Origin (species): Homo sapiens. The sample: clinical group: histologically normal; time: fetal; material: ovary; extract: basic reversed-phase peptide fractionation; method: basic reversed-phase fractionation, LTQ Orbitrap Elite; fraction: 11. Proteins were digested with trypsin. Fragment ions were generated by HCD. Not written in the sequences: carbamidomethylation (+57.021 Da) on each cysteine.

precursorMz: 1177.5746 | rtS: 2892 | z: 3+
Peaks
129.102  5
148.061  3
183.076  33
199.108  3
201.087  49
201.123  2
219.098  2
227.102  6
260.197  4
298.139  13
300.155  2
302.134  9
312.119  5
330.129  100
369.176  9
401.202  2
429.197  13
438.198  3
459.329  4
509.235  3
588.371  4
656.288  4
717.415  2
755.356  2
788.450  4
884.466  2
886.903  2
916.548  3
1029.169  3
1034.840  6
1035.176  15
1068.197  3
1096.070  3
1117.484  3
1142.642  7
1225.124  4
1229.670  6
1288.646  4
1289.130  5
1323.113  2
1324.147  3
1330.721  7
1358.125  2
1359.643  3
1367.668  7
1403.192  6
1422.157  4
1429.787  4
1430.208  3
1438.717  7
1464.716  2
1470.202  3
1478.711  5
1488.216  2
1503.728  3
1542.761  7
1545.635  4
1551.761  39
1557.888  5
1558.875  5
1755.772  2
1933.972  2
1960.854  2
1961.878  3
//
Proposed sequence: [+42.0106]-SAEVPEAASAEEQKEMEDKVTSPEKAEEAKLK
Probability correct: 99%
Molecular formula: C148H244N38O59S; Monoisotopic mass: 3529.6982 Da; Mass error: +1.1 ppm; Bond coverage: 19 of 31; Protein: cAMP-regulated phosphoprotein 19 (ARPP19, P56211); Protein positions: 2-33; Taxon: Homo sapiens; Observed mass: 3529.702 Da
Peak labels: {"260.20": "y2", "459.33": "y4", "588.37": "y5", "717.42": "y6", "788.45": "y7", "916.55": "y8", "1142.64": "y10", "1229.67": "y11", "1330.72": "y12", "1429.79": "y13", "1557.89": "y14", "1288.65": "y22++", "1324.15": "y23++", "1367.67": "y24++", "1403.19": "y25++", "1438.72": "y26++", "1551.76": "y28++", "201.09": "b2", "330.13": "b3", "429.20": "b4", "129.10": "y1-H2O", "1430.21": "y26-NH3++", "1542.76": "y28-H2O++", "183.08": "b2-H2O", "312.12": "b3-H2O", "302.13": "a3", "401.20": "a4", "199.11": "int. PE-CO", "201.12": "int. VT", "227.10": "int. PE", "298.14": "int. PEA", "300.16": "int. AEV", "369.18": "int. PEAA"}